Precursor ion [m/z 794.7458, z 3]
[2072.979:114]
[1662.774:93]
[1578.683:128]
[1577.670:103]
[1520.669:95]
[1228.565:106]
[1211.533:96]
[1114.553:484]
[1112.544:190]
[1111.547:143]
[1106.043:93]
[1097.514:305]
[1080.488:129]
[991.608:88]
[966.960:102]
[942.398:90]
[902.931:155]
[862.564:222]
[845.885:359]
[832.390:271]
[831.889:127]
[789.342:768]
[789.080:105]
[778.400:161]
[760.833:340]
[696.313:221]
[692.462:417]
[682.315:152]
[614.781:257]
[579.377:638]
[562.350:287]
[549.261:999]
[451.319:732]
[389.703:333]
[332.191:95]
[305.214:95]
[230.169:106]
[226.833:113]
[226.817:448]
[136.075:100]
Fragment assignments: 549.261 -> b7^2, 789.342 -> b11^2, 451.319 -> y1, 579.377 -> y2, 692.462 -> y3, 845.885 -> b12^2, 760.833 -> b10^2, 389.703 -> b4^2, 1097.514 -> b7, 562.350 -> y2-NH3, 614.781 -> b8^2, 862.564 -> y5, 696.313 -> b9^2, 778.400 -> b4, 1080.488 -> b7-NH3, 1578.683 -> b11 M+1, 1228.565 -> b8, 1577.670 -> b11, 136.075 -> Y immonium, 1211.533 -> b8-NH3, 332.191 -> b3^2, 305.214 -> intact tag, 1520.669 -> b10, 991.608 -> y6
Best hit: [TMTpro]-SRDDFGDMYEGLLQK[TMTpro]
Match probability: 0.99
Other candidates: none found
PTMs: a TMTpro tag on the N-terminus and a TMTpro tag on K15; Molecular formula: C92[13C]14H166N22[15N]4O33S; Theoretical neutral mass: 2381.2182 Da; Backbone bonds with an ion: 10 of 14; Order not fixed by the main ion series: S1-D3, F5-D7

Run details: The digest was prepared with trypsin. Acquired on Orbitrap Fusion Lumos.